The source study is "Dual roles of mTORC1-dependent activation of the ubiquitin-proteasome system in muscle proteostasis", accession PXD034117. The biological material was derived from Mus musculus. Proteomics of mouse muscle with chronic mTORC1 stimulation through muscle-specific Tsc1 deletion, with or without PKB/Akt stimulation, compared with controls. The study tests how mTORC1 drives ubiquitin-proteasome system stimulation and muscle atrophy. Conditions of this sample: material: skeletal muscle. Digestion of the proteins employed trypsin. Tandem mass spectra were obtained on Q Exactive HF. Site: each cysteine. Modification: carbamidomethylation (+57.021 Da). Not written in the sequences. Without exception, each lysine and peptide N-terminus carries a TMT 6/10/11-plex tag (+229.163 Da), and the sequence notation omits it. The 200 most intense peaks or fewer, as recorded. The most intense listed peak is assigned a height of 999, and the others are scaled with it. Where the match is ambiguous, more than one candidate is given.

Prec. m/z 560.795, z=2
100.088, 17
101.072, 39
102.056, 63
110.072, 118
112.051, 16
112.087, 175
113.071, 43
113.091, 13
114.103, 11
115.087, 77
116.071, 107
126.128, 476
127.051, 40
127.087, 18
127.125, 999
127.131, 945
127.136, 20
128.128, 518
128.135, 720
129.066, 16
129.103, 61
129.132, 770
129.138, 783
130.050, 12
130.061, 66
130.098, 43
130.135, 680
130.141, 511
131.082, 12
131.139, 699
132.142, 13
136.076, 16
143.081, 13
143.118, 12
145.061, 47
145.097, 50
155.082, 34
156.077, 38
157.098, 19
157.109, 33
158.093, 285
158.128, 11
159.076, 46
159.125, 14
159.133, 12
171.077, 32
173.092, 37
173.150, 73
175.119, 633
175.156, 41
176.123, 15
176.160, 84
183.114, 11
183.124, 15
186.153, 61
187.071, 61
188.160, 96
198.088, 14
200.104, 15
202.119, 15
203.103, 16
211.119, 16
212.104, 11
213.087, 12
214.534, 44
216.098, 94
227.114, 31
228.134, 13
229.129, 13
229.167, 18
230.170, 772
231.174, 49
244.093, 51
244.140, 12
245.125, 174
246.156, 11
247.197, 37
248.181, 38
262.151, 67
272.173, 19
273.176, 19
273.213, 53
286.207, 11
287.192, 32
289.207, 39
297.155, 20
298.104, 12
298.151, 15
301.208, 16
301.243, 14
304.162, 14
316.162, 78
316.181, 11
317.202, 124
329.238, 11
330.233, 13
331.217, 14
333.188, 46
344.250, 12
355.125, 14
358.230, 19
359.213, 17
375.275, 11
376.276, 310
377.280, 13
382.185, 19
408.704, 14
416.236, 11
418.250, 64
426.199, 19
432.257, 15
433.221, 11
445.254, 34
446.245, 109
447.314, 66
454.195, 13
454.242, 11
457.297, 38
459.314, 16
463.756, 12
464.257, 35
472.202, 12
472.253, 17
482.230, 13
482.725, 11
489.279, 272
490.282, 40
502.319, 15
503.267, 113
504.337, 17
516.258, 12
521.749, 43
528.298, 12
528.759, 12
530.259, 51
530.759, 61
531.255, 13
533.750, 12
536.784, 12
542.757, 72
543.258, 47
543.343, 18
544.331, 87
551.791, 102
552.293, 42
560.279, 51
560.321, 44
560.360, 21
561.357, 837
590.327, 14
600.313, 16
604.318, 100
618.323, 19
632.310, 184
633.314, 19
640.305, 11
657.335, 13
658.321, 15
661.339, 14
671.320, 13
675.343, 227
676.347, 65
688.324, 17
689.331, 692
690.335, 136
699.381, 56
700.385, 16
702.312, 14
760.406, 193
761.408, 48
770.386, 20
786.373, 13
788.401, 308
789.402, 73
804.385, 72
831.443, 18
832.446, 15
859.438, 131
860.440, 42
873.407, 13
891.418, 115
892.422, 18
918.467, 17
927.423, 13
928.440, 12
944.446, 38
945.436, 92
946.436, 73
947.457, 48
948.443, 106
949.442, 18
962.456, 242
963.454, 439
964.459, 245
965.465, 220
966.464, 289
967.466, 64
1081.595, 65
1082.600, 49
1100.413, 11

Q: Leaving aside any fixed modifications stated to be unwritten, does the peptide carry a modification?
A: No, nothing to report.

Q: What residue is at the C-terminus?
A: The residue is arginine (R).

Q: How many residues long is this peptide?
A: Peptide length = 9 residues.

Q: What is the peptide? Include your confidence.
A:
  SEGEGVASR, firm, 99%

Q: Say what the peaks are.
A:
  175.119 y1 +R
  262.151 y2 +S
  333.188 y3 +A
  432.257 y4 +V
  489.279 y5 +G
  618.323 y6 +E
  675.343 y7 +G
  804.385 y8 +E
  317.202 b1 +S
  446.245 b2 +E
  503.267 b3 +G
  632.310 b4 +E
  689.331 b5 +G
  788.401 b6 +V
  859.438 b7 +A
  157.109 y1-H2O
  158.093 y1-NH3
  244.140 y2-H2O
  245.125 y2-NH3
  316.162 y3-NH3
  472.253 y5-NH3
  600.313 y6-H2O
  657.335 y7-H2O
  658.321 y7-NH3
  786.373 y8-H2O
  671.320 b5-H2O
  770.386 b6-H2O
  289.207 a1
  418.250 a2
  604.318 a4
  661.339 a5
  760.406 a6
  831.443 a7
  551.791 p-H2O 2+
  129.103 GV-CO internal
  131.082 AS-CO internal
  157.098 GV internal
  159.076 AS internal
  187.071 EG internal
  228.134 GVA internal
  244.093 GEG internal
  102.056 imm. E
  112.087 imm. R-NH3
  230.170 cleaved tag
  126.128 tag reporter
  127.125 tag reporter
  127.131 tag reporter
  127.136 tag reporter
  128.128 tag reporter
  128.135 tag reporter
  129.132 tag reporter
  129.138 tag reporter
  130.135 tag reporter
  130.141 tag reporter
  131.139 tag reporter
  113.091 imm. R-NH3 iso1
  132.142 tag reporter iso1
  176.123 y1 iso1
  231.174 cleaved tag iso1
  490.282 y5 iso1
  552.293 p-H2O 2+ iso1
  633.314 b4 iso1
  676.347 y7 iso1
  690.335 b5 iso1
  761.408 a6 iso1
  789.402 b6 iso1
  832.446 a7 iso1
  860.440 b7 iso1

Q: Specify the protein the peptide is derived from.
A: 5'-3' exoribonuclease 1 (Xrn1, P97789), residues 405 to 413.

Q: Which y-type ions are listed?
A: y1, y2, y3, y4, y5, y6, y7 and y8.

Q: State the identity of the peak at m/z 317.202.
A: For m/z 317.202, the assignment is b1: the first residue (S), charge 1+.